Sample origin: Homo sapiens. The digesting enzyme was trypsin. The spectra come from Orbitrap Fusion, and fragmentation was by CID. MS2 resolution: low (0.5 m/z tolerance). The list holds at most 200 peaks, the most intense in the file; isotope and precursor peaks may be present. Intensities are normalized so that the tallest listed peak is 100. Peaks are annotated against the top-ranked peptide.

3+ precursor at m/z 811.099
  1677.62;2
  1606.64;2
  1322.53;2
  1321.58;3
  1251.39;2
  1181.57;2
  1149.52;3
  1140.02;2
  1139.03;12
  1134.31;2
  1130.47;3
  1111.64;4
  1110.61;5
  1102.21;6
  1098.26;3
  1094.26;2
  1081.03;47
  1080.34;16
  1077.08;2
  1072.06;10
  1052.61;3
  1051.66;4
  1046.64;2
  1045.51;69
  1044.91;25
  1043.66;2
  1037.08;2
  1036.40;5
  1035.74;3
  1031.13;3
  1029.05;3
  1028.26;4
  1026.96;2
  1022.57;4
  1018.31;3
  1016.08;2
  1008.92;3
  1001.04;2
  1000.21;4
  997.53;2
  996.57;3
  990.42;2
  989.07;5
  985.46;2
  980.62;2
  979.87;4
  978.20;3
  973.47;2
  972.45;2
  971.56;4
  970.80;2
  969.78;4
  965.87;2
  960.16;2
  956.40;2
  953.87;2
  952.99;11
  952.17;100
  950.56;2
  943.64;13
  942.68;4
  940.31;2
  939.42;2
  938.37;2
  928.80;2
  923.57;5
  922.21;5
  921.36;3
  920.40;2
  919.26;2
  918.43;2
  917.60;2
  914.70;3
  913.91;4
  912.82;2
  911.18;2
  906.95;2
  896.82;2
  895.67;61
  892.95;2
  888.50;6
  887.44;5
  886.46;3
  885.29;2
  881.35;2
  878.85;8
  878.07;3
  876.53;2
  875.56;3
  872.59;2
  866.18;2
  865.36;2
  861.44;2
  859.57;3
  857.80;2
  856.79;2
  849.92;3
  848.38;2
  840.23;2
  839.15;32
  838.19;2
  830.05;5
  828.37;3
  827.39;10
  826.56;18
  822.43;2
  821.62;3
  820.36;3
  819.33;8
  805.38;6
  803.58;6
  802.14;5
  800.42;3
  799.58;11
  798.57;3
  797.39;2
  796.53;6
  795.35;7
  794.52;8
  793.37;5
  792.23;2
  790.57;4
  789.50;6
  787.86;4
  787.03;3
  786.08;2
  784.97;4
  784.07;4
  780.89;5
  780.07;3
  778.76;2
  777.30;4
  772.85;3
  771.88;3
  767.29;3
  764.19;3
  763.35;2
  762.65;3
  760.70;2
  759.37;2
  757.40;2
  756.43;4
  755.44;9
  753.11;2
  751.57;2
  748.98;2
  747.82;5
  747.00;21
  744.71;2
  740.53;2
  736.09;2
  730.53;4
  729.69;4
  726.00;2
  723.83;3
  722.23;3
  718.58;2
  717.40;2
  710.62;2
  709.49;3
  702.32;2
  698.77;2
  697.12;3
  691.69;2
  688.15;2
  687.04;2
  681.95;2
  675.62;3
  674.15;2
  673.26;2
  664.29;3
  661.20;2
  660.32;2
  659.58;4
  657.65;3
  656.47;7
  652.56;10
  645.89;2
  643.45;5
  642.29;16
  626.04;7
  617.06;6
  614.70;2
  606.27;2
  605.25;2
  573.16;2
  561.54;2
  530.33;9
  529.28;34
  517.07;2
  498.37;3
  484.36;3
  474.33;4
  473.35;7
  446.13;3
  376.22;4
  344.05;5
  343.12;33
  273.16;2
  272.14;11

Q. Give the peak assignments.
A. 272.14 y2; 343.12 y3; 529.28 y4; 642.29 y5; 755.44 y6; 826.56 y7; 996.57 y9; 1110.61 y10; 446.13 b2; 656.47 b4; 819.33 b5; 920.40 b6; 1149.52 b8; 1321.58 b10; 747.00 b12++; 839.15 b14++; 895.67 b15++; 952.17 b16++; 1045.51 b17++; 1081.03 b18++; 652.56 b10-H2O++; 530.33 y4 13C; 643.45 y5 13C; 657.65 b4 13C; 820.36 b5 13C; 827.39 y7 13C; 997.53 y9 13C; 1111.64 y10 13C; 1322.53 b10 13C

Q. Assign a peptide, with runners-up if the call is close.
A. (+229.16)-DTPLYTDNTANGIALLWAPR 99%

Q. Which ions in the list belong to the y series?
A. y2, y3, y4, y5, y6, y7, y9 and y10.